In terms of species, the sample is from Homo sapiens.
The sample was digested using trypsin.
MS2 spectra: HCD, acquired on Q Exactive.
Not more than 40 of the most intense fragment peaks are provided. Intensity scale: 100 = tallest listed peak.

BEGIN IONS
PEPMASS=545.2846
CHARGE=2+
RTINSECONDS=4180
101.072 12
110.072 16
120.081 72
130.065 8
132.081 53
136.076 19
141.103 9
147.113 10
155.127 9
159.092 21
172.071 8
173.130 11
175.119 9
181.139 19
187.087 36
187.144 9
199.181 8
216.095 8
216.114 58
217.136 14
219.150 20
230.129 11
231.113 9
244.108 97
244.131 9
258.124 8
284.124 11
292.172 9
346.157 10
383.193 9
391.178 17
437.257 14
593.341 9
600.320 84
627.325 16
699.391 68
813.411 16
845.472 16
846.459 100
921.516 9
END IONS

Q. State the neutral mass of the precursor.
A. It comes to 1088.555 Da, via (m/z − 1.00728) × 2.

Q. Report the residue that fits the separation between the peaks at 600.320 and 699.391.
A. The gap amounts to 99.071; the matching residue is valine (V) at residue mass 99.068.

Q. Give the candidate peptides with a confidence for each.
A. GWFVYQQR(+6) (99%)

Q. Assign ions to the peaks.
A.
101.07 imm. Q
120.08 imm. F
136.08 imm. Y
159.09 imm. W
181.14 y_1
216.11 a_2
244.11 b_2
292.17 y_2-NH3
391.18 b_3
437.26 y_3
600.32 y_4
699.39 y_5
846.46 y_6

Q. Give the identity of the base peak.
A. The annotation at m/z 846.459 is y_6, which stands for the last 6 residues (FVYQQR), charge 1+.

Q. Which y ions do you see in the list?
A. y1, y3, y4, y5 and y6.

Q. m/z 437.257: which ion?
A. The signal at m/z 437.257 is annotated y_3: the last 3 residues (QQR), charge 1+.